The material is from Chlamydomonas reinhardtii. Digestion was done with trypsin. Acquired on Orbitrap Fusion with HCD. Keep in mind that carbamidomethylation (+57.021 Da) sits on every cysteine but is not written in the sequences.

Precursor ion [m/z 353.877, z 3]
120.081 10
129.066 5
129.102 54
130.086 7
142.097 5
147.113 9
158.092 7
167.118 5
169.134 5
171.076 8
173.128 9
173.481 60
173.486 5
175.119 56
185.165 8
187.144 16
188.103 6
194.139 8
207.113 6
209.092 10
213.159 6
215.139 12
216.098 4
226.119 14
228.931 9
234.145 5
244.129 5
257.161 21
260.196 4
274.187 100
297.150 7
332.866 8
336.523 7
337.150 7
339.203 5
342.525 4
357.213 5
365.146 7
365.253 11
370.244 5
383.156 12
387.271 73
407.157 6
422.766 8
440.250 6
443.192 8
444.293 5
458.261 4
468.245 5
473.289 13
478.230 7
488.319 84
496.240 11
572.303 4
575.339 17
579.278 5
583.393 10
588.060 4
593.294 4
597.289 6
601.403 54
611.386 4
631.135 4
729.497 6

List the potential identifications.
- NTDKLTLVR | 0.99

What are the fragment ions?
274.187 y2
488.319 y4
387.271 y3
175.119 y1
601.403 y5
257.161 y2-NH3
187.144 internal LT-CO
473.289 y8(2+)
215.139 internal LT
365.253 y6(2+)
583.393 y5-H2O
194.139 y3(2+)
185.165 internal LV-CO
422.766 y7(2+)
158.092 y1-NH3
729.497 y6
188.103 a2
213.159 internal LV
244.129 internal DK
370.244 y3-NH3
357.213 internal DKL
458.261 internal TDKL
572.303 b5
216.098 b2

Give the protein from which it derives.
Dihydroorotase, mitochondrial (CHLRE_11g467550v5, A0A2K3D822), residues 351 to 359.